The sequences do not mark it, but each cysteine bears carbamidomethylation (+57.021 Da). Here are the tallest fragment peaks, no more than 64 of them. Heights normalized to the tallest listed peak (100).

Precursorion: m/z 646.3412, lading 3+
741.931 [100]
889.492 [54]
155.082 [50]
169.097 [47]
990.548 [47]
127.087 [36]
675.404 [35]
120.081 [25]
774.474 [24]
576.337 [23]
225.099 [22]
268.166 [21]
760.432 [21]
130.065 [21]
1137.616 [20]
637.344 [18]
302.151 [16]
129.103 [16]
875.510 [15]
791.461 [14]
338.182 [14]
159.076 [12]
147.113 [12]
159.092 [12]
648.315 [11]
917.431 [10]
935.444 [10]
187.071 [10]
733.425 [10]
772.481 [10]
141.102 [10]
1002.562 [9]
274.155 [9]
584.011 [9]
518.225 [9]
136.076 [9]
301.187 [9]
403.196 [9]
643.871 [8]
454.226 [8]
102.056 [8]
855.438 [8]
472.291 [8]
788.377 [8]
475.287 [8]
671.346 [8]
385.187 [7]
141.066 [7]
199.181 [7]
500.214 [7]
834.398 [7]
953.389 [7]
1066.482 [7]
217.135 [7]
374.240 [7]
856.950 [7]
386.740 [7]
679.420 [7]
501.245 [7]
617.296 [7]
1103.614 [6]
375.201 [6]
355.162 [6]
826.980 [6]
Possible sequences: {"SHLYFWTLEGNSLNKK": "90%"}
Formula: C90H133N23O25
Calculated monoisotopic mass: 1935.9843 Da
Error: +9.0 ppm
Cleavages seen: 8 of 15
Source protein: Echinoderm microtubule-associated protein-like 1 (Eml1, Q05BC3)
Protein's organism: Mus musculus
Observed mass: 1936.002 Da
Stretches of unproven order: S1-H2, L8-E9, G10-K15
Assignments:
741.931 [100] [none]
889.492 [54] [none]
155.082 [50] [none]
169.097 [47] [none]
990.548 [47] [none]
127.087 [36] [none]
675.404 [35] [none]
120.081 [25] [imm. F]
774.474 [24] [none]
576.337 [23] [none]
225.099 [22] [b2+]
268.166 [21] [none]
760.432 [21] [y7+]
130.065 [21] [none]
1137.616 [20] [none]
637.344 [18] [none]
302.151 [16] [none]
129.103 [16] [y1-H2O+]
875.510 [15] [none]
791.461 [14] [none]
338.182 [14] [b3+]
159.076 [12] [none]
147.113 [12] [y1+]
159.092 [12] [imm. W]
648.315 [11] [b5+]
917.431 [10] [b7-H2O+]
935.444 [10] [b7+]
187.071 [10] [none]
733.425 [10] [none]
772.481 [10] [none]
141.102 [10] [none]
1002.562 [9] [y9+]
274.155 [9] [none]
584.011 [9] [none]
518.225 [9] [none]
136.076 [9] [imm. Y]
301.187 [9] [none]
403.196 [9] [none]
643.871 [8] [none]
454.226 [8] [none]
102.056 [8] [imm. E]
855.438 [8] [none]
472.291 [8] [none]
788.377 [8] [none]
475.287 [8] [none]
671.346 [8] [none]
385.187 [7] [none]
141.066 [7] [none]
199.181 [7] [none]
500.214 [7] [none]
834.398 [7] [b6+]
953.389 [7] [none]
1066.482 [7] [none]
217.135 [7] [none]
374.240 [7] [none]
856.950 [7] [y14++]
386.740 [7] [none]
679.420 [7] [none]
501.245 [7] [b4+]
617.296 [7] [none]
1103.614 [6] [y10+]
375.201 [6] [none]
355.162 [6] [none]
826.980 [6] [none]

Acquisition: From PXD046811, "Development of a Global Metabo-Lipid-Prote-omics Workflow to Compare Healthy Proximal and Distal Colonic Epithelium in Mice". Sample source (organism): Mus musculus. Sample details: genotype: wild type; health: healthy. The sample was digested using trypsin. The instrument was Q Exactive HF-X, and the fragmentation method was HCD.